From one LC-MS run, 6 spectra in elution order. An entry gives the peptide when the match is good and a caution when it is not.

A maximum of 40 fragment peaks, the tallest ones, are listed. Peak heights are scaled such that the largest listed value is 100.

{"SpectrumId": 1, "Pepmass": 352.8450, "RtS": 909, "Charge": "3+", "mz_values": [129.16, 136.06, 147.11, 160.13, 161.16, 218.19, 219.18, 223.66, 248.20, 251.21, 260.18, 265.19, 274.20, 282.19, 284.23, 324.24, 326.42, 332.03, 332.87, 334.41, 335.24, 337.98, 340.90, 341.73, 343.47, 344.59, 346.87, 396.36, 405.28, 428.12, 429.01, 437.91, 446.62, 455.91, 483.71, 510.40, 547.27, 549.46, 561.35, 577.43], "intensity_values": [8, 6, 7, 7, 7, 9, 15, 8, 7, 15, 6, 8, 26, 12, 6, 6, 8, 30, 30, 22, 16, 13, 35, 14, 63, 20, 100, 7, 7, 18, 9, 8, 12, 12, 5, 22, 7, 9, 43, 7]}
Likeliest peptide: [Carbamidomethyl]-HHNTYVTK
P(correct): 0.65
Other contenders: HH[Carbamidomethyl]NTYVTK 0.05
The peaks do not settle the modification site.
Peak labels, taking the likeliest candidate: y_1-H2O+ = 129.16, imm Y = 136.06, y_1+ = 147.11, b_3++ = 223.66, y_2+ = 248.20, b_4++ = 274.20, b_2+ = 332.03, b_6++ = 405.28, b_3-H2O+ = 428.12, b_7++ = 455.91, y_4+ = 510.40, b_4+ = 547.27

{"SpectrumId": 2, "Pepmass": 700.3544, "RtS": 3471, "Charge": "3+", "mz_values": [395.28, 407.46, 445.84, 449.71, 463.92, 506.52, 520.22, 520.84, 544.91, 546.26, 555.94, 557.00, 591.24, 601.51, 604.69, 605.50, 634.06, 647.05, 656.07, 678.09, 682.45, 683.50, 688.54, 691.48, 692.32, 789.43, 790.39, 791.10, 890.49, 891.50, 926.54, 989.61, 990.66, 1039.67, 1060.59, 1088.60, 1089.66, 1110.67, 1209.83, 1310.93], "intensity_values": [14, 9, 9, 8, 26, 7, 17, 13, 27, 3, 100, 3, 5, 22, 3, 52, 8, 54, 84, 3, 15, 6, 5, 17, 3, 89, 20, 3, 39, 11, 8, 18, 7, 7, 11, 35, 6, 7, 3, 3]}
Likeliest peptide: [Carbamidomethyl]-YRPHSDIIAVTPSEETAR
P(correct): 0.25
Other contenders: YRPH[Carbamidomethyl]SDIIAVTPSEETAR 0.10
The peaks do not settle the modification site.
Peak labels, taking the likeliest candidate: y_7++ = 395.28, b_6++ = 407.46, y_8++ = 445.84, b_7++ = 463.92, b_8++ = 520.22, b_9++ = 555.94, b_10++ or y_5+ = 605.50, b_11-H2O++ = 647.05, b_11++ = 656.07, y_7+ = 789.43, y_7+ 13C = 790.39, y_8+ = 890.49, y_8+ 13C = 891.50, b_7+ = 926.54, y_9+ = 989.61, y_9+ 13C = 990.66, b_8+ = 1039.67, y_10+ = 1060.59, b_9+ = 1110.67, b_10+ = 1209.83, b_11+ = 1310.93

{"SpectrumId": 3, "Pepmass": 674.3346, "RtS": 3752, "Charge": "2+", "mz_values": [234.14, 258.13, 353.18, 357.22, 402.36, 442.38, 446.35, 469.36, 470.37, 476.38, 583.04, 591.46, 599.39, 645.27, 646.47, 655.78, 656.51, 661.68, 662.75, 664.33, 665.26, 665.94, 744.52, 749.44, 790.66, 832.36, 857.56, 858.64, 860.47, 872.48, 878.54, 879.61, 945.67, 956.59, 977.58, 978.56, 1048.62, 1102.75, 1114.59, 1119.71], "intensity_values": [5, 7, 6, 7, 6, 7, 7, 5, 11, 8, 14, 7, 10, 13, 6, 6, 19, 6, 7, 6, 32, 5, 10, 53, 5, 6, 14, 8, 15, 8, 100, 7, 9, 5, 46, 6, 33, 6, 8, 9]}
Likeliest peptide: LN[Deamidated]AAVEGTDLESK
P(correct): 0.95
Other contenders: -
Mass error: -1.4 ppm
Residues the ladder does not order: L1-N2, L10-E11, S12-K13
Peak labels: y_2+ = 234.14, b_4-H2O+ = 353.18, a_5+ = 442.38, b_5+ = 470.37, y_4+ = 476.38, y_5+ = 591.46, b_6+ = 599.39, b_7+ = 656.51, precursor-H2O++ = 665.26, y_7+ = 749.44, y_8-H2O+ = 860.47, b_9+ = 872.48, y_8+ = 878.54, y_8+ 13C = 879.61, y_9+ = 977.58, y_9+ 13C = 978.56, y_10+ = 1048.62, y_11-NH3+ = 1102.75, b_11+ = 1114.59, y_11+ = 1119.71

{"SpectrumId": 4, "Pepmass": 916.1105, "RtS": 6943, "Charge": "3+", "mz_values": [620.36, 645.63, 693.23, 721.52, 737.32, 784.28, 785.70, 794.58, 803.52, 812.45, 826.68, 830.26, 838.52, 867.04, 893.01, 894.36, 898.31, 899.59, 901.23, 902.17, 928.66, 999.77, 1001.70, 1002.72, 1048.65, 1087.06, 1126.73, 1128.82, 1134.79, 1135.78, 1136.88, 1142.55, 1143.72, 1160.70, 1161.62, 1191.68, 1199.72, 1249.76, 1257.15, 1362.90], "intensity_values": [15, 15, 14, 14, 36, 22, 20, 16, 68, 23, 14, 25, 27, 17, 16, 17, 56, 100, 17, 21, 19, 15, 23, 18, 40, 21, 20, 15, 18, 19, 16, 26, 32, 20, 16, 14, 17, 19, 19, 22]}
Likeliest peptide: MIDHGMN[Deamidated]NVEFIAINTDGQALNLSK
P(correct): 0.35
Other contenders: MIDHGMNN[Deamidated]VEFIAINTDGQALNLSK 0.35; MIDHGMNNVEFIAIN[Deamidated]TDGQALNLSK 0.05
The peaks do not settle the modification site.
Peak labels, taking the likeliest candidate: y_6+ or b_11++ = 645.63, b_13++ = 737.32, y_8-H2O+ = 812.45, b_20++ = 1087.06, b_21-H2O++ = 1134.79, b_10+ = 1142.55, b_21++ = 1143.72, y_11+ = 1160.70, y_11+ 13C = 1161.62, b_22-H2O++ = 1191.68, b_23++ = 1257.15

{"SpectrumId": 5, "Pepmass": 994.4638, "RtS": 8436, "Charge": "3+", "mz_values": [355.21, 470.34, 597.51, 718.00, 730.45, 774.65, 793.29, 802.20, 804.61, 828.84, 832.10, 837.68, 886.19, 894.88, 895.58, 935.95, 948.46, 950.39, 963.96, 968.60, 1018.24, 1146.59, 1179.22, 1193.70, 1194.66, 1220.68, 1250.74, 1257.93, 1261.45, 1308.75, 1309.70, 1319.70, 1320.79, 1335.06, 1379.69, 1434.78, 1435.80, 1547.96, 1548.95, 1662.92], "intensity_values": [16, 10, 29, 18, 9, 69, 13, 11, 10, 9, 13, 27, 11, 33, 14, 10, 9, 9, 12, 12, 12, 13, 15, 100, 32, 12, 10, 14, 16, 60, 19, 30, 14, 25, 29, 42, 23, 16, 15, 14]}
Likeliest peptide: ALEFN[Deamidated]GTHMAFVDPAADPEYIFYAYK
P(correct): 0.75
Other contenders: -
Peak labels: y_9++ = 597.51, b_13++ = 718.00, y_13++ = 774.65, b_15++ = 802.20, y_6+ = 804.61, y_14++ = 832.10, b_16++ = 837.68, b_17-H2O++ = 886.19, b_17++ = 894.88, y_9+ = 1193.70, y_9+ 13C = 1194.66, b_11+ = 1220.68, y_22++ = 1261.45, y_10+ = 1308.75, y_10+ 13C = 1309.70, b_12+ = 1319.70, b_12+ 13C = 1320.79, y_23++ = 1335.06, y_11+ = 1379.69, b_13+ = 1434.78, b_13+ 13C = 1435.80, y_13+ = 1547.96, y_13+ 13C = 1548.95, y_14+ = 1662.92

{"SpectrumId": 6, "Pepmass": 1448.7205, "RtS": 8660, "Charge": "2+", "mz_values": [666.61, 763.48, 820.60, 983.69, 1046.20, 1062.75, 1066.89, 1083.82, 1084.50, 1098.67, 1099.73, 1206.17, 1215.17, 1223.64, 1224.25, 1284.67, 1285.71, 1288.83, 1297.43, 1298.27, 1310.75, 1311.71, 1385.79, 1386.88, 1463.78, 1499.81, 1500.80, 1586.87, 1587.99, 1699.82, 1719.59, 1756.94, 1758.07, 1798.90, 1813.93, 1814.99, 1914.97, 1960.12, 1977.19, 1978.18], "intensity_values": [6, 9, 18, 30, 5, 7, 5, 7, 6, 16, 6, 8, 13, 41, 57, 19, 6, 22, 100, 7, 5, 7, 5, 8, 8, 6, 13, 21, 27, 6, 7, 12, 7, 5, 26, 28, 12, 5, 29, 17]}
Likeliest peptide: GFVFPGSDIYGGLSNTWDYGPLGVELK[Label:13C(6)15N(2)]
P(correct): 0.99
Other contenders: -
Mass error: +1.9 ppm
Residues the ladder does not order: G1-V3, P5-I9, L22-K27
Peak labels: y_6+ = 666.61, y_7+ = 763.48, y_8+ = 820.60, y_9+ = 983.69, b_10+ = 1083.82, y_10+ = 1098.67, y_10+ 13C = 1099.73, y_23++ = 1223.64, y_11+ = 1284.67, y_11+ 13C = 1285.71, y_24++ = 1297.43, b_13+ = 1310.75, y_12+ = 1385.79, y_13+ = 1499.81, y_14+ = 1586.87, y_15+ = 1699.82, y_16+ = 1756.94, y_16+ 13C = 1758.07, b_17+ = 1798.90, y_17+ = 1813.93, y_17+ 13C = 1814.99, y_18-NH3+ = 1960.12, y_18+ = 1977.19, y_18+ 13C = 1978.18

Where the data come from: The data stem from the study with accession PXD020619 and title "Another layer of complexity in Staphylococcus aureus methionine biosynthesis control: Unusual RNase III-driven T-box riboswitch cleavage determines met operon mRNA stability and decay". The sample was prepared from Staphylococcus aureus subsp. aureus str. Newman. The proteins had been digested by trypsin. Fragmented using CID. MS2 resolution: low (0.5 m/z tolerance).